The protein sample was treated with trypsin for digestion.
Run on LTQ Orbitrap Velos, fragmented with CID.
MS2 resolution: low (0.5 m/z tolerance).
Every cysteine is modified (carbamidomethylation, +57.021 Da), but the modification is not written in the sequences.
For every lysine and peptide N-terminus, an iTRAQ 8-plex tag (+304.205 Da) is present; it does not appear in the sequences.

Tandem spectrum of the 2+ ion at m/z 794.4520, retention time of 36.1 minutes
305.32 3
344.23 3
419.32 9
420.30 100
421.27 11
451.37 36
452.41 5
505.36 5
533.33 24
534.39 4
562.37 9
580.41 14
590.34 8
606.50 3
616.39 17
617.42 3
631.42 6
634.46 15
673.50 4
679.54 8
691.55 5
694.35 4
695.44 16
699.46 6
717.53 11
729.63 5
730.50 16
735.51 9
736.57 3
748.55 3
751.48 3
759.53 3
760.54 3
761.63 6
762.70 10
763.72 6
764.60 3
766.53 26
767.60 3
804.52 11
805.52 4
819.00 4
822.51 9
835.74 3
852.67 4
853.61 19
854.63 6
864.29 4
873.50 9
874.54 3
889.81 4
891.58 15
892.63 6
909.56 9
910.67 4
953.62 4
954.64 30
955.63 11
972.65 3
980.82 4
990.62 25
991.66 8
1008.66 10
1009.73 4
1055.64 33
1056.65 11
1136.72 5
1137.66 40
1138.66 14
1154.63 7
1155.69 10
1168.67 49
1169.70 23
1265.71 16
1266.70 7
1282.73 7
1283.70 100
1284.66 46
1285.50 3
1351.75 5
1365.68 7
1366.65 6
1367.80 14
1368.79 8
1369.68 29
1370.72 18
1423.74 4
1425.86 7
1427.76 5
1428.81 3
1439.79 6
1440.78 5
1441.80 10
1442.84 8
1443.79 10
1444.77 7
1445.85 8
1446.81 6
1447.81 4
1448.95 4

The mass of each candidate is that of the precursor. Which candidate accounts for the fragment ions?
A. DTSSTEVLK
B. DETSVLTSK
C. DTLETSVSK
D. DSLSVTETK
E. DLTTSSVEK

Final answer: E, DLTTSSVEK. Totals of matched b and y ions: 7 for A, 4 for B, 9 for C, 4 for D and 16 for E.

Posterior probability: 0.99
Peaks accounted for: y1 at 451.37 | y2 at 580.41 | y3 at 679.54 | y4 at 766.53 | y5 at 853.61 | y6 at 954.64 | y7 at 1055.64 | y8 at 1168.67 | b1 at 420.30 | b2 at 533.33 | b3 at 634.46 | b4 at 735.51 | b5 at 822.51 | b6 at 909.56 | b7 at 1008.66 | b8 at 1137.66 | y2-18 at 562.37 | y4-18 at 748.55 | b3-18 at 616.39 | b4-18 at 717.53 | b5-18 at 804.52 | b6-18 at 891.58 | b7-18 at 990.62 | a2 at 505.36 | a3 at 606.50 | b1 M+1 at 421.27 | y1 M+1 at 452.41 | b2 M+1 at 534.39 | b4 M+1 at 736.57 | y4 M+1 at 767.60 | b5-18 M+1 at 805.52 | y5 M+1 at 854.63 | b6-18 M+1 at 892.63 | b6 M+1 at 910.67 | y6 M+1 at 955.63 | b7-18 M+1 at 991.66 | b7 M+1 at 1009.73 | y7 M+1 at 1056.65 | b8 M+1 at 1138.66 | y8 M+1 at 1169.70